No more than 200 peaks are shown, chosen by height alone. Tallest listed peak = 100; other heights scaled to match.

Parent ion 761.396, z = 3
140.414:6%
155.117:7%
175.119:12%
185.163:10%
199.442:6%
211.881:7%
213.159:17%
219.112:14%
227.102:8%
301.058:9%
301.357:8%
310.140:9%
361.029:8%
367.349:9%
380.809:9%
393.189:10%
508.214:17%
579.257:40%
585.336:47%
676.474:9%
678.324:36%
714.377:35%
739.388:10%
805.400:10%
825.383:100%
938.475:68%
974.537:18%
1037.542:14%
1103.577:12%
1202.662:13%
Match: FAVSAESLPETLVIFVADMSR
Posterior probability: 99%
Other candidates: nothing close
Mods: none
Protein match: Cytoplasmic dynein 1 light intermediate chain 2 (DYNC1LI2, O43237)
Residues: 121-141
Taxon: Homo sapiens
Order not fixed by the main ion series: F1-A2, V3-L8, P9-L12, M19-S20
Labelled peaks: 175.119 [y1+]; 185.163 [int LV-CO]; 213.159 [int LV]; 219.112 [b2+]; 227.102 [int PE]; 393.189 [y3+]; 508.214 [y4+]; 579.257 [y5+]; 678.324 [y6+]; 739.388 [y13++]; 805.400 [b8+]; 825.383 [y7+]; 938.475 [y8+]; 1037.542 [y9+]

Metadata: This sample is of Homo sapiens origin. Experimental condition: strain: HCT116; material: cells; treatment: doxorubicin and biotin; dose: doxorubicin 1 µM; biotin 50 µM; time: 24 h; medium: McCoy's 5A with dialyzed FBS; extract: streptavidin enrichment of biotinylated proteins. Digested with trypsin. Data acquired on Q Exactive. The software merged each recognised isotope cluster into one peak at charge 1.